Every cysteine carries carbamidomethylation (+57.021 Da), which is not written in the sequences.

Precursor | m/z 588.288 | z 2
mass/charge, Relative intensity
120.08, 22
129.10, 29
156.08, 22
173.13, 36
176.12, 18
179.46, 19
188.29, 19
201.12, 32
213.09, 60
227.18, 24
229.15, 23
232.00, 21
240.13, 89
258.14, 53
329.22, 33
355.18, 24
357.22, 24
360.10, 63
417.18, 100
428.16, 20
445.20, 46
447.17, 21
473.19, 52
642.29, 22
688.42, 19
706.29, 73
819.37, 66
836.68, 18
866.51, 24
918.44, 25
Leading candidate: GSLVITASM[+15.9949]SGH (high)
Modified residues: oxidation on M9 | Elemental formula: C48H82N14O18S | Matched intensity: 39% | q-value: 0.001 | Protein: DNA, SC012 (AO090012000287, Q2UD76) | Organism: Aspergillus oryzae | Specificity: one end was not made by the enzyme | Residues whose order the peaks leave open: G1-L3, T6-S8, M9-G11
Peaks accounted for: 156.08 [y1] | 240.13 [b3-H2O] | 258.14 [b3] | 329.22 [a4] | 357.22 [b4] | 447.17 [y4] | 642.29 [y7-CH4SO] | 706.29 [y7] | 819.37 [y8] | 918.44 [y9]

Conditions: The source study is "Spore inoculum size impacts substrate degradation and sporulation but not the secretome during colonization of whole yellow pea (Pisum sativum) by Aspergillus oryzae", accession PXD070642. Species listed for the study: Lathyrus oleraceus and Aspergillus oryzae RIB40. The sample: material: aqueous extract of colonized pea; time: 7 days; medium: whole yellow pea (solid-state fermentation). The protease used was trypsin. Instrument: Orbitrap Exploris 480.